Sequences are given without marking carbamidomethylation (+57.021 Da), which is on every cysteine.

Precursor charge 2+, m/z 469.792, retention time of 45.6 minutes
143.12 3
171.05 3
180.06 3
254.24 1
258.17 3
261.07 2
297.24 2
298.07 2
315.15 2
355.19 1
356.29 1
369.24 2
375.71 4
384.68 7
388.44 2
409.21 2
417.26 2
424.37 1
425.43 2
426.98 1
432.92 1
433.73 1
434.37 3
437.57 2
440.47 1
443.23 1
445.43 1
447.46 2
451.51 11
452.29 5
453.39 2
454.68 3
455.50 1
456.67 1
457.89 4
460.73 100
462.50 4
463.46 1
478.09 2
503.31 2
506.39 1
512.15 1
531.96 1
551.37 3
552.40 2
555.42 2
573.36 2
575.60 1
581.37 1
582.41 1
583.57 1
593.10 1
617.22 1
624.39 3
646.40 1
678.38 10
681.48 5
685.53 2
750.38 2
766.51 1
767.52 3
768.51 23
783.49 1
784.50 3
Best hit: GLSGGTVIVK(+8.01)
Assignment confidence: confident
Not ruled out: nothing close
Mods: a heavy SILAC label on K10 | Intensity explained: 57% | Bonds covered: 4 of 9 | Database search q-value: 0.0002 | Order taken from the database: G1-L2, G5-V9
Labelled peaks:
  624.39 y6+
  681.48 y7+
  768.51 y8+
  384.68 y8++
  171.05 b2+
  258.17 b3+
  784.50 b9+
  375.71 y8-H2O++
  143.12 a2+
  460.73 prec-H2O++

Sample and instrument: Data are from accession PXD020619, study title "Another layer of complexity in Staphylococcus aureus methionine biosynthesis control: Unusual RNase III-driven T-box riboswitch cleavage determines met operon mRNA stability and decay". Sample origin: Staphylococcus aureus subsp. aureus str. Newman. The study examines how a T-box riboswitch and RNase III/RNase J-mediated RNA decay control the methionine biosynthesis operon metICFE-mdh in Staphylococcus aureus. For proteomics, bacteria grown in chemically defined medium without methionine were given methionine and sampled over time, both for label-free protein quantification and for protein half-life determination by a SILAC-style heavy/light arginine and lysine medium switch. Digestion: trypsin. The peptide ions were fragmented by CID. Fragments were measured at unit resolution, so match them within 0.5 m/z.